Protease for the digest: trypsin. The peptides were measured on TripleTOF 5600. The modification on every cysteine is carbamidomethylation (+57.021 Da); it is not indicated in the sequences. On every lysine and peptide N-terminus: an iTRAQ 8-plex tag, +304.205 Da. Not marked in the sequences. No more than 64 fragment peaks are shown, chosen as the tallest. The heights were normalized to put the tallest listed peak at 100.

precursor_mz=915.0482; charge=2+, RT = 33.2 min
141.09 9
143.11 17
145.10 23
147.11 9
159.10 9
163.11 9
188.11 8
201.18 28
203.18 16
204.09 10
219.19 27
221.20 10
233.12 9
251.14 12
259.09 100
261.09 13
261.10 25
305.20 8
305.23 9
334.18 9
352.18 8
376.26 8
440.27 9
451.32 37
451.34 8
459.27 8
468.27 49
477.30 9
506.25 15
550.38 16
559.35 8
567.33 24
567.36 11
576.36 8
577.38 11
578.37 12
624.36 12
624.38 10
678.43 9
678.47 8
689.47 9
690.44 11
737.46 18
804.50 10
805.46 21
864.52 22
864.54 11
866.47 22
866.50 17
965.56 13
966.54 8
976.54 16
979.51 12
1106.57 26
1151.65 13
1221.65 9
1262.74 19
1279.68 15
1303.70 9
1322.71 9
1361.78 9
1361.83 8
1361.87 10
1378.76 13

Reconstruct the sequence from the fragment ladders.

Taking the precursor at m/z 915.0482 with its charge of 2+, we get a neutral mass of 1828.082 Da.

Here is the y series, read from the C-terminus and starting from water plus a proton (19.018):
y1 451.32: +432.30 = K(+304.21)
y2 550.38: +99.06 = V
y3 678.43: +128.05 = Q
y4 864.52: +186.09 = W
y(n) 1262.74: +398.22 = a gap, left open
y(n) 1361.83: +99.09 = V
Spacing between the final y ion and MH+: 467.26 = Y with the terminal +304.21

b ladder from the N-terminus, baseline proton = 1.007:
b1 468.27: +467.26 = Y with the terminal +304.21
b(n) 624.36: +156.09 = possibly R, or G + V
b(n) 737.46: +113.10 = L/I
b(n) 866.50: +129.04 = E
b(n) 965.56: +99.06 = V
b(n) 1151.65: +186.09 = W
Subtract the last b ion from the whole peptide (MH+, less water): 659.43 = a gap, left open

b 624.36 plus y 1262.74 differs from the neutral mass plus two protons by 57.00 = G

YVGIEVWQVK is the matched peptide, and its calculated mass is 1828.071 Da. Caveat: nothing in these steps tells L from I.

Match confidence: 99%
Labelled peaks: 451.32 = y1 +K, 550.38 = y2 +V, 678.43 = y3 +Q, 864.52 = y4 +W, 1262.74 = y8, 1361.83 = y9 +V, 468.27 = b1 +Y, 624.36 = b3 +VG, 737.46 = b4 +I, 866.50 = b5 +E, 965.56 = b6 +V, 1151.65 = b7 +W, 1279.68 = b8 +Q, 1378.76 = b9 +V